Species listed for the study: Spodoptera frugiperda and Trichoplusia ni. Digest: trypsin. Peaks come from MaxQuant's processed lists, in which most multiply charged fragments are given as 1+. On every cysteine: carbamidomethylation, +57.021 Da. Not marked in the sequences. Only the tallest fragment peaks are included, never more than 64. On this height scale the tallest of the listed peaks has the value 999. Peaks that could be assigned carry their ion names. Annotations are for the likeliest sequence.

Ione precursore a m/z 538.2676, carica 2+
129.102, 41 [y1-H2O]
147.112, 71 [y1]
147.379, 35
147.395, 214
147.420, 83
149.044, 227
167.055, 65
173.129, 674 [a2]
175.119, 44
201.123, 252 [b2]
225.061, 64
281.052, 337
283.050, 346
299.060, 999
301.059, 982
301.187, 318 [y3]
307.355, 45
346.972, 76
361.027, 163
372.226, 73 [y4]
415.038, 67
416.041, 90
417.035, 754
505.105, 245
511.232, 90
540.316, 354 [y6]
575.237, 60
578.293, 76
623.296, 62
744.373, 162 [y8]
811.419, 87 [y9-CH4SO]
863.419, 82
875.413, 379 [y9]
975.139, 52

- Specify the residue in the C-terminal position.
  K, lysine.

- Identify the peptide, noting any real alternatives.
  - TVMGM(ox)PAAPGK, 0.98

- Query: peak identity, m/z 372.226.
  m/z 372.226 is due to y4, that is, the last 4 residues (APGK), charge 1+.

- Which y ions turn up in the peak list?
  y1, y3, y4, y6, y8 and y9.